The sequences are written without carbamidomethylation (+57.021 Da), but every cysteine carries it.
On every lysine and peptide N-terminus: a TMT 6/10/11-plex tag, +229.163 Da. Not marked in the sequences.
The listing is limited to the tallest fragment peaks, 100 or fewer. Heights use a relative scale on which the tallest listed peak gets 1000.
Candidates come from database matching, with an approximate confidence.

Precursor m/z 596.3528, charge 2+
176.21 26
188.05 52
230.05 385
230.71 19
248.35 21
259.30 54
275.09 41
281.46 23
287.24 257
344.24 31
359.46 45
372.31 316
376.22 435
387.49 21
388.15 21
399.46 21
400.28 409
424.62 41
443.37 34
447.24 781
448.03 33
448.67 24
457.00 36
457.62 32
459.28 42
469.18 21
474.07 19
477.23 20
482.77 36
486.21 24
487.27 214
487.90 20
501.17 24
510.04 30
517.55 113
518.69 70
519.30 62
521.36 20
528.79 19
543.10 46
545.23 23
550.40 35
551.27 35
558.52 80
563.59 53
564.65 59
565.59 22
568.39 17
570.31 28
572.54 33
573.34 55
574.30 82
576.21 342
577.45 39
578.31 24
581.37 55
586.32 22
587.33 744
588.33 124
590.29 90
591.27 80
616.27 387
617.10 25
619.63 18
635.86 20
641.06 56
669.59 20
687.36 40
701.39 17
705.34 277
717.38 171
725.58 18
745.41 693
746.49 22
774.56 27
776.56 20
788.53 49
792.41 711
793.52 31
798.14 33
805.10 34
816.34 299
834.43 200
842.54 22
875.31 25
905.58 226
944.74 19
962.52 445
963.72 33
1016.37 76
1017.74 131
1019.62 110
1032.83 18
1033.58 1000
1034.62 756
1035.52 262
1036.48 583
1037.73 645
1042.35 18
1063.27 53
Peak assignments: y1 +K (376.22) | y2 +A (447.24) | y3 +E (576.21) | y4 +E (705.34) | y5 +S (792.41) | y6 +L (905.58) | b1 +G (287.24) | b2 +L (400.28) | b3 +S (487.27) | b4 +E (616.27) | b5 +E (745.41) | b6 +A (816.34) | y4-H2O (687.36) | b3-H2O (469.18) | a2 (372.31) | a3 (459.28) | a5 (717.38) | precursor-H2O++ (587.33) | b4 isotope (617.10) | b5 isotope (746.49) | y5 isotope (793.52)
Suggested sequence: GLSEEAK 99%
Modifications: only the fixed ones | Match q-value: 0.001 | Residues whose order the peaks leave open: none

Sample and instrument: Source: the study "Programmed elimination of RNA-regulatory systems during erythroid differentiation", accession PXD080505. Species in the dataset: Homo sapiens and Mus musculus. Conditions of this sample: material: sorted blood reticulocytes; method: TMT multiplexed, SPS-MS3 with FAIMS; fraction: BPRP fraction 11. The peptides come from proteins digested with trypsin. Fragmented using CID. Fragment tolerance: 0.5 m/z.